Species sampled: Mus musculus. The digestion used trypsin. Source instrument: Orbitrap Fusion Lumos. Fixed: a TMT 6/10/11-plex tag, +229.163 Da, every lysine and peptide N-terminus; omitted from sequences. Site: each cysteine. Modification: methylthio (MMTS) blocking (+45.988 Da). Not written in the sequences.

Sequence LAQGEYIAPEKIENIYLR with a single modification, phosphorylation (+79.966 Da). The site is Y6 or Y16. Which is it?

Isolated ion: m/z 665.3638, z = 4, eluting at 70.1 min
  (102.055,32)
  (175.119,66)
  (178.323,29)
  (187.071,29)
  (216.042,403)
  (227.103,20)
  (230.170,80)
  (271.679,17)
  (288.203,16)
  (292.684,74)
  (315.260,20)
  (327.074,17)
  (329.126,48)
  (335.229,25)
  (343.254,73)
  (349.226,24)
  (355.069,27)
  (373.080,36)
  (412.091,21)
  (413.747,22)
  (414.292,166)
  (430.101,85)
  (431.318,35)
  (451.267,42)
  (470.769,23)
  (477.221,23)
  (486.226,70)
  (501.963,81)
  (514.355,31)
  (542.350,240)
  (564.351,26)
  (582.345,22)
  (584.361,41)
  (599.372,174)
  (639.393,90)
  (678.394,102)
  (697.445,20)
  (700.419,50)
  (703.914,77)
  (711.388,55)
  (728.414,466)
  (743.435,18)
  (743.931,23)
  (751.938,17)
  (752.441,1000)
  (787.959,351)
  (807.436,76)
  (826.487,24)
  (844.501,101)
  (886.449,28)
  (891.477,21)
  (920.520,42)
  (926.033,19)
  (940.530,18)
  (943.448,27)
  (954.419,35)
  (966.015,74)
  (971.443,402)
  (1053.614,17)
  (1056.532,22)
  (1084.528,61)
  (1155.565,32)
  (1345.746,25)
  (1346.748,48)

The ion evidence from y10++ at 752.441, y11++ at 787.959 and b6 at 971.443 matches a modified Y6 and not a modification on Y16. So it is Y6: LAQGEY[Phospho]IAPEKIENIYLR.

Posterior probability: 0.99
Interpreted peaks: 175.119 = y1 | 288.203 = y2 | 451.267 = y3 | 564.351 = y4 | 678.394 = y5 | 807.436 = y6 | 920.520 = y7 | 639.393 = y8++ | 703.914 = y9++ | 752.441 = y10++ | 501.963 = y10+++ | 787.959 = y11++ | 844.501 = y12++ | 966.015 = y13++ | 343.254 = b1 | 414.292 = b2 | 542.350 = b3 | 599.372 = b4 | 728.414 = b5 | 971.443 = b6 | 1084.528 = b7 | 1155.565 = b8 | 743.435 = y10-H2O++ | 743.931 = y10-NH3++ | 582.345 = b4-NH3 | 711.388 = b5-NH3 | 954.419 = b6-NH3 | 315.260 = a1 | 514.355 = a3 | 700.419 = a5 | 943.448 = a6 | 1056.532 = a7 | 187.071 = internal-GE | 227.103 = internal-PE | 355.069 = internal-EY[Phospho]-H2O | 373.080 = internal-EY[Phospho] | 412.091 = internal-GEY[Phospho]-H2O | 430.101 = internal-GEY[Phospho] | 584.361 = internal-PEK | 697.445 = internal-PEKI | 826.487 = internal-PEKIE | 940.530 = internal-PEKIEN | 102.055 = imm(E) | 216.042 = imm(Y(ph)) | 230.170 = whole tag